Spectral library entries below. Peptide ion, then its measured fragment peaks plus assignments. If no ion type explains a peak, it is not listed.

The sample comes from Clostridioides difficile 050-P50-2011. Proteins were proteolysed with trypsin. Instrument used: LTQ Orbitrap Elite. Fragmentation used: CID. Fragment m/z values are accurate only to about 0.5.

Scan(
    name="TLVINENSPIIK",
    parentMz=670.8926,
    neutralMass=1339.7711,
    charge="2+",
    mzs=[314.1, 470.4, 557.4, 564.0, 652.4, 661.6, 800.5, 871.4, 914.5, 915.6, 1027.6, 1028.6, 1126.7, 1194.5],
    intensities=[26, 27, 20, 53, 72, 100, 25, 21, 84, 31, 69, 23, 25, 27],
    ann=["b3", "y4", "y5", "y10(2+)", "b6-H2O", "precursor-H2O(2+)", "y7", "b8", "y8", "y8 13C", "y9", "y9 13C", "y10", "b11"]
)
Estimated probability: 99%